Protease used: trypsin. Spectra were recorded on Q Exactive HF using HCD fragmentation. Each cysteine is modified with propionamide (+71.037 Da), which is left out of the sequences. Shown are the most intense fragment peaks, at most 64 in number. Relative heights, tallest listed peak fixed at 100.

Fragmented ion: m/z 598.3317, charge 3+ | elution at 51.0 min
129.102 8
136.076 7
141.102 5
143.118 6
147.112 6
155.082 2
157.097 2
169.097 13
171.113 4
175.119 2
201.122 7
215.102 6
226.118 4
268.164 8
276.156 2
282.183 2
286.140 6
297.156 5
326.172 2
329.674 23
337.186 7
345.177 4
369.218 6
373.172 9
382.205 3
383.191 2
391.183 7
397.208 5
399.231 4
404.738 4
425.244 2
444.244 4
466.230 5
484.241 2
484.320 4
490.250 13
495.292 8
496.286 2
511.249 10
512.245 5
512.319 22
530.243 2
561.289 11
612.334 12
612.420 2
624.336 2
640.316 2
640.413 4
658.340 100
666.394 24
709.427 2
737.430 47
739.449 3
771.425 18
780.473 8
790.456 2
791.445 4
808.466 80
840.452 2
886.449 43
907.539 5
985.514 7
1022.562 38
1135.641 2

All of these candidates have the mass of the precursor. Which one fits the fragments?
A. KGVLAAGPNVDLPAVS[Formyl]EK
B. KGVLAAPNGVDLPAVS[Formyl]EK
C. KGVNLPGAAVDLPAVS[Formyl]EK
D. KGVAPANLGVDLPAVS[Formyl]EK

C: KGVNLPGAAVDLPAVS[Formyl]EK. Number of matched b and y ions: 15 for A, 15 for B, 20 for C and 15 for D.

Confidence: probable
Assigned peaks: 129.102 [y1-H2O], 143.118 [int. AV-CO], 147.112 [y1], 155.082 [int. PG], 157.097 [int. GV], 169.097 [b2-NH3], 171.113 [int. AV], 215.102 [int. VD], 226.118 [int. PGA], 268.164 [b3-NH3], 276.156 [y2], 282.183 [int. LPA], 286.140 [int. AVD], 297.156 [int. PGAA], 326.172 [int. DLP], 329.674 [y6 2+], 369.218 [b8 2+], 373.172 [y3-H2O], 382.205 [b4-NH3], 383.191 [int. PAVS[Formyl]], 391.183 [y3], 397.208 [int. DLPA], 399.231 [b4], 404.738 [b9 2+], 484.320 [a5], 490.250 [y4], 495.292 [b5-NH3], 511.249 [int. PGAAVD], 512.319 [b5], 561.289 [y5], 658.340 [y6], 666.394 [b7], 737.430 [b8], 771.425 [y7], 780.473 [a9], 790.456 [b9-H2O], 791.445 [b9-NH3], 808.466 [b9], 886.449 [y8], 907.539 [b10], 985.514 [y9], 1022.562 [b11], 1135.641 [b12]